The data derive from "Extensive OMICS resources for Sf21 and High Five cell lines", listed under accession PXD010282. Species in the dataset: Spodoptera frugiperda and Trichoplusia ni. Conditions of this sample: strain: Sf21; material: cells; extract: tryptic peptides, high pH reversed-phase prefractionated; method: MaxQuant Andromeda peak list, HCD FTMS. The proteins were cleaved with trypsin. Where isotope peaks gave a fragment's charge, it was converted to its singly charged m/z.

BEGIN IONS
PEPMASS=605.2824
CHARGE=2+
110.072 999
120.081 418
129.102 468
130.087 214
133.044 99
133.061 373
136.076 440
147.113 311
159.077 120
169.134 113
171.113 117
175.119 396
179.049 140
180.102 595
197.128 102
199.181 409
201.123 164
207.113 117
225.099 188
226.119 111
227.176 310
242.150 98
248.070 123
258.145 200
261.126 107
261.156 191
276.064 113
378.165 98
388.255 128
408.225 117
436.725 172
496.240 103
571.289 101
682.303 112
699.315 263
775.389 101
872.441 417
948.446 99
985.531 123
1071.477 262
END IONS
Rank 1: TPSEIADGYEK
Chance of being right: 0.60
Close rivals: LLGDGC[+57.0215]DAFNK, probability 0.20
More than one peptide fits the precursor and some of the fragments.
Assigned peaks under the best match: 129.10: y1-H2O+ | 130.09: y1-NH3+ | 136.08: immonium Y | 147.11: y1+ | 171.11: a2+ | 258.15: a3+ | 496.24: y4+ | 682.30: y6+